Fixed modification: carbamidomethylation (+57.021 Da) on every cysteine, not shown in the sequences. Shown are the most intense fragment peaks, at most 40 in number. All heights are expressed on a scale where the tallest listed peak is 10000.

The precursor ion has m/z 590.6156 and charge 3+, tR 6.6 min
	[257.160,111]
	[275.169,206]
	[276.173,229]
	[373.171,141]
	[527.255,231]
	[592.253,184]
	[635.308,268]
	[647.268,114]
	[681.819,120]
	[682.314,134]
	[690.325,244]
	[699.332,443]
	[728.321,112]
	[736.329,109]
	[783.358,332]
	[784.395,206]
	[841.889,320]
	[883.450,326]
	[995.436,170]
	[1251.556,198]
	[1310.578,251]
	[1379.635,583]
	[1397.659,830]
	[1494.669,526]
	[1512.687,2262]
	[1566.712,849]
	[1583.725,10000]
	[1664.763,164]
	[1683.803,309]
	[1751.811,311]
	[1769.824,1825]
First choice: SVADQQEEVKEHDQK, almost certain, 99%
Monoisotopic mass: 1768.8228 Da
Error: +1.2 ppm
Backbone bonds with an ion: 9 of 14
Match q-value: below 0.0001
Protein: Chromosome partition protein Smc (Amuc_0706, B2UQ08)
Protein positions: 96-110
Protein's organism: Akkermansia muciniphila
Order not shown by the fragments: Q6-E8, K10-E11, H12-D13, Q14-K15
Explained peaks: y2-H2O = 257.160, y2 = 275.169, b4 = 373.171, y4 = 527.255, y10²⁺ = 635.308, b12-H2O²⁺ = 681.819, b12-NH3²⁺ = 682.314, y11-H2O²⁺ = 690.325, y11²⁺ = 699.332, y13-H2O²⁺ = 783.358, y6 = 784.395, y14²⁺ = 841.889, y7 = 883.450, y11-H2O = 1379.635, y11 = 1397.659, y12-H2O = 1494.669, y12 = 1512.687, y13-NH3 = 1566.712, y13 = 1583.725, y14-H2O = 1664.763, parent = 1769.824

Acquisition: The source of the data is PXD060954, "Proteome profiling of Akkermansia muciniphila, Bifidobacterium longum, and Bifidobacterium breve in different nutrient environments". Sample from Akkermansia muciniphila ATCC BAA-835. Sample details: strain: ATCC BAA-835; treatment: monoculture; medium: BHI base medium; material: cell pellet; time: 24 h. Enzyme: trypsin. Instrument: timsTOF Pro.